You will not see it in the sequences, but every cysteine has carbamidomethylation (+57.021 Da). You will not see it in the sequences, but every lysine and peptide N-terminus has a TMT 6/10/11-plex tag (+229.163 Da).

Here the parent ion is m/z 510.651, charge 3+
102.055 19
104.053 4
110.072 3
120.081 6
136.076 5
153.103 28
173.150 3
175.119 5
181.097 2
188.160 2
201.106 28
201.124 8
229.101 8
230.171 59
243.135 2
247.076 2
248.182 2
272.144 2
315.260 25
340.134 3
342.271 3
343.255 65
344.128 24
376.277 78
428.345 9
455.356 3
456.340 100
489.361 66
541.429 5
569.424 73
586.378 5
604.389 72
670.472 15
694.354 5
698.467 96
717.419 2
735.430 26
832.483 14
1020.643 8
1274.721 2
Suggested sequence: IILEPMDLK 99%
Mods: only the fixed ones | Chemical formula: C65[13C]8H126N12[15N]2O18S | Calculated monoisotopic mass: 1528.9304 Da | Backbone bonds with an ion: 8 of 8 | Measured neutral mass: 1528.931 Da | Order not shown by the fragments: none
Fragment assignments:
102.055 19 imm(E)
104.053 4 imm(M)
110.072 3 n/a
120.081 6 n/a
136.076 5 n/a
153.103 28 n/a
173.150 3 n/a
175.119 5 n/a
181.097 2 n/a
188.160 2 n/a
201.106 28 int(PM-CO)
201.124 8 n/a
229.101 8 int(PM)
230.171 59 cleaved tag
243.135 2 int(LE)
247.076 2 int(MD)
248.182 2 n/a
272.144 2 n/a
315.260 25 a1
340.134 3 n/a
342.271 3 n/a
343.255 65 b1
344.128 24 int(PMD)
376.277 78 y1
428.345 9 a2
455.356 3 n/a
456.340 100 b2
489.361 66 y2
541.429 5 a3
569.424 73 b3
586.378 5 y3-H2O
604.389 72 y3
670.472 15 a4
694.354 5 n/a
698.467 96 b4
717.419 2 y4-H2O
735.430 26 y4
832.483 14 y5
1020.643 8 n/a
1274.721 2 n/a

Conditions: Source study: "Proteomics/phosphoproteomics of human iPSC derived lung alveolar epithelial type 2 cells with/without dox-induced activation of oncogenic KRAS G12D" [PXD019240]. Derived from Homo sapiens. Sample details: strain: iPSC line with NKX2-1 GFP and SFTPC tdTomato reporters; material: iPSC-derived alveolar epithelial type 2 cells; genotype: doxycycline-inducible KRAS G12D in AAVS1; extract: whole proteome; tmt mix: doxycycline vs vehicle. Digestion: trypsin. Measurements were performed with Q Exactive HF-X as the instrument. Processing: isotope clusters collapsed and converted to charge 1; other peaks left as measured.